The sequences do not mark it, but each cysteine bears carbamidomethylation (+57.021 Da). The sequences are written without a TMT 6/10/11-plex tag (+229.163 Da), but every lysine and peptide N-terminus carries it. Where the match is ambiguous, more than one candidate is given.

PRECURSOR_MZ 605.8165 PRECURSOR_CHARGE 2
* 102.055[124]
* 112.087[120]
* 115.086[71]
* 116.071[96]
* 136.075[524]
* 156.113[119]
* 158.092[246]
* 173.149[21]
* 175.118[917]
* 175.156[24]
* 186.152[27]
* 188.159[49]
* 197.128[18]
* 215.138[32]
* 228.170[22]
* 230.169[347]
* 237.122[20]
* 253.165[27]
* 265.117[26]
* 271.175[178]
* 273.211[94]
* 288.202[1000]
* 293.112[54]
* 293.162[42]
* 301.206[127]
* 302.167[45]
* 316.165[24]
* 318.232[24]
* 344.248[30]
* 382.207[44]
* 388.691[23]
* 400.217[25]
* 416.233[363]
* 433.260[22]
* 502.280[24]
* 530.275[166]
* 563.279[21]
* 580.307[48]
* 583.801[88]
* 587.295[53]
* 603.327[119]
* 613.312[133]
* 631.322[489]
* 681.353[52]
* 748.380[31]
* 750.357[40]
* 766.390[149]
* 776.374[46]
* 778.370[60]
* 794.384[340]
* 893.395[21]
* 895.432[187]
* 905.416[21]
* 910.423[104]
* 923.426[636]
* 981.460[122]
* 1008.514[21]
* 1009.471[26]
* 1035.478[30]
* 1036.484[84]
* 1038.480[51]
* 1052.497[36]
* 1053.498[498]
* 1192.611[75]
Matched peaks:
- 175.118: y1
- 288.202: y2
- 580.307: y4
- 681.353: y5
- 910.423: y7
- 301.206: b1
- 416.233: b2
- 530.275: b3
- 631.322: b4
- 794.384: b5
- 923.426: b6
- 158.092: y1-NH3
- 271.175: y2-NH3
- 400.217: y3-NH3
- 563.279: y4-NH3
- 778.370: y6-NH3
- 893.395: y7-NH3
- 613.312: b4-H2O
- 776.374: b5-H2O
- 905.416: b6-H2O
- 273.211: a1
- 502.280: a3
- 603.327: a4
- 766.390: a5
- 895.432: a6
- 237.122: internal TY-CO
- 265.117: internal TY
- 293.112: internal YE
- 102.055: Imm-E
- 112.087: Imm-R-NH3
- 136.075: Imm-Y
- 230.169: whole tag
Best hit: ADNTYELR
Match probability: 99%
Other possibilities: none in contention
Chemical formula: C49[13C]4H84N13[15N]O18
Calculated mass: 1209.6193 Da
Error: -0.7 ppm
Explained intensity: 78%
Bonds covered: 7 of 7
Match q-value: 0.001
Observed mass: 1209.618 Da
Stretches of unproven order: none

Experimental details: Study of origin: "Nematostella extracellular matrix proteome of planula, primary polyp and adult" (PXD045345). Organism: Nematostella vectensis. Sample details: material: decellularized mesoglea (extracellular matrix). The protease here was trypsin. MS used: Q Exactive.